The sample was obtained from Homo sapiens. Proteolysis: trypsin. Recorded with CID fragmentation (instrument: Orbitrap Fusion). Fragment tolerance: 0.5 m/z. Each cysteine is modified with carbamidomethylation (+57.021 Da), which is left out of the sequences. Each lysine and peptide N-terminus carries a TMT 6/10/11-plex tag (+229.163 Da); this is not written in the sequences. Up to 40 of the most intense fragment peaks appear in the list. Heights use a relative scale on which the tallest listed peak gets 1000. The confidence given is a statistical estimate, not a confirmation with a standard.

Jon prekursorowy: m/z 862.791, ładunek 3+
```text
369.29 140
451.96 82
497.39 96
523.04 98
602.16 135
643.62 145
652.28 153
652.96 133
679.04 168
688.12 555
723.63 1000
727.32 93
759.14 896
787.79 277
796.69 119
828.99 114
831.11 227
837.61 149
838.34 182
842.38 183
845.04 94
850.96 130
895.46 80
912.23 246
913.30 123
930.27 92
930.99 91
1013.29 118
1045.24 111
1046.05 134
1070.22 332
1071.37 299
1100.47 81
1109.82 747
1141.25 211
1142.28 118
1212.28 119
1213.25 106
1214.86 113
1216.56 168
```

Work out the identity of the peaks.
b9++	652.28
b10++	688.12
b11++	723.63
y6	727.32
b12++	759.14
b14++	837.61
y9	912.23
y9 M+1	913.30
b17++	930.27
y10	1013.29
b19++	1045.24
y11	1070.22
b20-H2O++	1100.47
b20++	1109.82
y12	1141.25
y12 M+1	1142.28
y13	1212.28
y13 M+1	1213.25

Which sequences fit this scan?
GEKEAAGTTAAAGTGGATEQPPR
Match confidence: 99%

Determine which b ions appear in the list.
b9, b10, b11, b12, b14, b17, b19 and b20.

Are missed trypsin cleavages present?
Number missed: 1, directly after K3.

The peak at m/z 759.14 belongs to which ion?
m/z 759.14 is b12++: the first 12 residues (GEKEAAGTTAAA), charge 2+.